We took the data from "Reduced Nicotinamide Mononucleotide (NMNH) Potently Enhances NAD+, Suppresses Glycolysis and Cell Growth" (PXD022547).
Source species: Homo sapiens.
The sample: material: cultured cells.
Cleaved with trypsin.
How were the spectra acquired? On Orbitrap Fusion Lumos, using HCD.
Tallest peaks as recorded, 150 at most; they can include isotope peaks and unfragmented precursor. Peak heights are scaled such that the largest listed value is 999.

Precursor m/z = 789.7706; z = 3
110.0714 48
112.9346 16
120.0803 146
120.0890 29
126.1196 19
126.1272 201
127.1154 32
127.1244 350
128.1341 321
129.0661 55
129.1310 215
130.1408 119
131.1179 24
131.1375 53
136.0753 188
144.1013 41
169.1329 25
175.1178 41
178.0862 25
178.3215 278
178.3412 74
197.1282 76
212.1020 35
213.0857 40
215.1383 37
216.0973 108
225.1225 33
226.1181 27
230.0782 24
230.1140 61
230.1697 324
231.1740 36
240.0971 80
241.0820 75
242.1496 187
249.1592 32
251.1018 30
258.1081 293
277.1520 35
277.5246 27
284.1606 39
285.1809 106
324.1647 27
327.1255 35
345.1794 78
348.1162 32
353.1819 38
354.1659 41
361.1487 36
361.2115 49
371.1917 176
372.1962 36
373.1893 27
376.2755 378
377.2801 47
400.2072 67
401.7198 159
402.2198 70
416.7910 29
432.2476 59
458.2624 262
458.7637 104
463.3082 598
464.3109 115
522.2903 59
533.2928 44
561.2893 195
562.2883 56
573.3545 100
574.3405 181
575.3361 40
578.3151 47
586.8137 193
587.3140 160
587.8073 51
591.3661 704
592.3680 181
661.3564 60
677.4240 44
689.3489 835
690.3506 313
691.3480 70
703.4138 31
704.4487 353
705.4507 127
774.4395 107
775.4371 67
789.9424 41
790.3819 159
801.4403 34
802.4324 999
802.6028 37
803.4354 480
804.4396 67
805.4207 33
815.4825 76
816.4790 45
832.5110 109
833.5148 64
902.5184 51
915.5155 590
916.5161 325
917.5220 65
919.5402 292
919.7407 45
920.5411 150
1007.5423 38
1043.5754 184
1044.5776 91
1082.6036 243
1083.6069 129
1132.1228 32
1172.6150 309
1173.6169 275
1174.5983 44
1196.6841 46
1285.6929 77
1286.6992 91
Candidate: (tmt)-MAEQIIQEIYSQIQSK(tmt) (confidence 0.99)
Mods: a TMT 6/10/11-plex tag on the N-terminus and a TMT 6/10/11-plex tag on K16 | Molecular formula: C99[13C]8H177N23[15N]2O32S | Theoretical neutral mass: 2366.2921 Da | Protein's organism: Homo sapiens | Order not fixed by the main ion series: none
What each peak is: reporter ion (126.1196) | reporter ion (126.1272) | reporter ion (127.1244) | reporter ion (128.1341) | reporter ion (129.1310) | reporter ion (130.1408) | reporter ion (131.1375) | immonium Y (136.0753) | internal-SQ (216.0973) | internal-EQ-CO (230.1140) | intact tag (230.1697) | intact tag+i (231.1740) | internal-EQ-H2O (240.0971) | internal-QI (242.1496) | internal-IY-CO (249.1592) | internal-YS (251.1018) | internal-EQ (258.1081) | internal-IY (277.1520) | internal-EQI-H2O (353.1819) | b1 (361.2115) | internal-EQI (371.1917) | internal-EQI+i (372.1962) | y1 (376.2755) | y1+i (377.2801) | b2 (432.2476) | y2 (463.3082) | y2+i (464.3109) | a3 (533.2928) | b3 (561.2893) | b3+i (562.2883) | y3-H2O (573.3545) | y3-NH3 (574.3405) | y3 (591.3661) | y3+i (592.3680) | a4 (661.3564) | b4 (689.3489) | b4+i (690.3506) | b4+2i (691.3480) | y4 (704.4487) | y4+i (705.4507) | y11-H2O^2 (774.4395) | b5 (802.4324) | b5+i (803.4354) | b5+2i (804.4396) | y5-NH3 (815.4825) | y5-NH3+i (816.4790) | y5 (832.5110) | y5+i (833.5148) | y6-NH3 (902.5184) | b6 (915.5155) | b6+i (916.5161) | b6+2i (917.5220) | y6 (919.5402) | y6+i (920.5411) | b7 (1043.5754) | b7+i (1044.5776) | y7 (1082.6036) | y7+i (1083.6069) | b8 (1172.6150) | b8+i (1173.6169) | b9 (1285.6929) | b9+i (1286.6992)